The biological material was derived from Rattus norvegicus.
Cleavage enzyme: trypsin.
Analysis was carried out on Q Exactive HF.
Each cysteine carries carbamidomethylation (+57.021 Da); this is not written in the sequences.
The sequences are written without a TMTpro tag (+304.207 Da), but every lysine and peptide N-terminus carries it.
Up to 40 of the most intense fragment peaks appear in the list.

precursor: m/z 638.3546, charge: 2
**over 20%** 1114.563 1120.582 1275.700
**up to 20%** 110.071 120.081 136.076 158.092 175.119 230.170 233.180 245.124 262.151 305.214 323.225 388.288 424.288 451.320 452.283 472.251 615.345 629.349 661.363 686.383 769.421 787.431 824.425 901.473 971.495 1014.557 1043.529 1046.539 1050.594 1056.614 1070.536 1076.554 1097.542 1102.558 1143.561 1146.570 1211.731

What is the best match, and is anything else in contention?
FYATNLSR, confident

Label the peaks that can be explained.
immonium F: 120.081
immonium Y: 136.076
y1-NH3: 158.092
y1: 175.119
y2-NH3: 245.124
y2: 262.151
whole tag: 305.214
a1: 424.288
b1: 452.283
y4-NH3: 472.251
b2: 615.345
prec-H2O++: 629.349
y6: 661.363
b3: 686.383
b4-H2O: 769.421
b4: 787.431
y7: 824.425
b5: 901.473
b6: 1014.557
prec: 1275.700

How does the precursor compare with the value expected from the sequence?
From the calculated m/z, 638.3545, an error of +0.2 ppm follows.

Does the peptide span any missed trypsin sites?
No, none.

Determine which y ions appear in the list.
y1, y2, y6 and y7.